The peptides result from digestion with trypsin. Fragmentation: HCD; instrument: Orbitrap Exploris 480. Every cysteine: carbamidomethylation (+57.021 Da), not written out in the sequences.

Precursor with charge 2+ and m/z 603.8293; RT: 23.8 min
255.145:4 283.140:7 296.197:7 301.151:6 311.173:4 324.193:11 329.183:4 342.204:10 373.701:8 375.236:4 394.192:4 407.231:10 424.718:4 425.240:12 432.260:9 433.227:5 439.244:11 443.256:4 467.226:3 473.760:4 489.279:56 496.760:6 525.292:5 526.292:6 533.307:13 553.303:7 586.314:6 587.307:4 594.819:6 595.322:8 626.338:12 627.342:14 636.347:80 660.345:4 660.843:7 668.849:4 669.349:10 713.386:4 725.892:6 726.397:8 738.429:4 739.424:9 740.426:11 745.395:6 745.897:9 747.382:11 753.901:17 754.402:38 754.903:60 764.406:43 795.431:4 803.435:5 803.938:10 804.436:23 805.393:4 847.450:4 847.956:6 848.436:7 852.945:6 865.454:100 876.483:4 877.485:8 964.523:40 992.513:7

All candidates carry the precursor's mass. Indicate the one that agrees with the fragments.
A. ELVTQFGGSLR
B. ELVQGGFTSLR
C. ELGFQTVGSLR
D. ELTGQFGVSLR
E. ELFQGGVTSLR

The peptide is ELVTQFGGSLR (A).

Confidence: 99%
Fragment matches: internal VTQ-H2O (311.173); b3-H2O+ (324.193); internal VTQ (329.183); b3+ (342.204); y7-H2O++ (373.701); y3+ (375.236); y8-NH3++ (424.718); b4-H2O+ (425.240); y4+ (432.260); y8++ (433.227); y9-H2O++ (473.760); y5+ (489.279); b5-H2O+ (553.303); p-H2O++ (594.819); p-NH3++ (595.322); y6+ (636.347); y7-NH3+ (747.382); y7+ (764.406); y8-H2O+ (847.450); y8+ (865.454); y9+ (964.523)
Likely also present: NSVGLETLDHLTHNVR/3 at m/z 602.31, with b3+ (301.151); y4+ (525.292); y5+ (626.338); y6+ (739.424); y7+ (876.483)